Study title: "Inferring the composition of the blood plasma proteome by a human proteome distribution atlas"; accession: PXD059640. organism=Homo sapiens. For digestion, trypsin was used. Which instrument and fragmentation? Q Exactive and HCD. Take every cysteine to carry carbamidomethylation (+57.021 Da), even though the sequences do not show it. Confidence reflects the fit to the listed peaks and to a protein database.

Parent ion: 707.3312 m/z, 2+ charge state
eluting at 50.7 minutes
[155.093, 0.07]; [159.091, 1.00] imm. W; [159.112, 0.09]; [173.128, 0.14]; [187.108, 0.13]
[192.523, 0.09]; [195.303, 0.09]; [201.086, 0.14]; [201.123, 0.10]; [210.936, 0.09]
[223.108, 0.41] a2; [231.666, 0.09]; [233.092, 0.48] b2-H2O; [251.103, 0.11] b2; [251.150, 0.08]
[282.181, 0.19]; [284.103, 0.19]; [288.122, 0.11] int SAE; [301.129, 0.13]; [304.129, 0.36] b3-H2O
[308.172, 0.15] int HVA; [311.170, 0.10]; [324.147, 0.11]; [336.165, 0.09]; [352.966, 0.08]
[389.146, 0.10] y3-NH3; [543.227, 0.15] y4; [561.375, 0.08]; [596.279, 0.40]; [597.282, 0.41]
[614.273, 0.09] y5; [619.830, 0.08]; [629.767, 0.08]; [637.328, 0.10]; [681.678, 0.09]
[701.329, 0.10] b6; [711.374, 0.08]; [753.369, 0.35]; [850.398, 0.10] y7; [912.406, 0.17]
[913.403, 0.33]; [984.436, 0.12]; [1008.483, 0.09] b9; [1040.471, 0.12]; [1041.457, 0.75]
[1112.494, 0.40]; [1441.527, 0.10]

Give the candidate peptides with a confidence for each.
YSAELHVAHWNS 99%

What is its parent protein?
Carbonic anhydrase 1 (CA1, P00915), residues 115 to 126.

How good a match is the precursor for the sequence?
From the calculated m/z, 707.3309, an error of +0.4 ppm follows.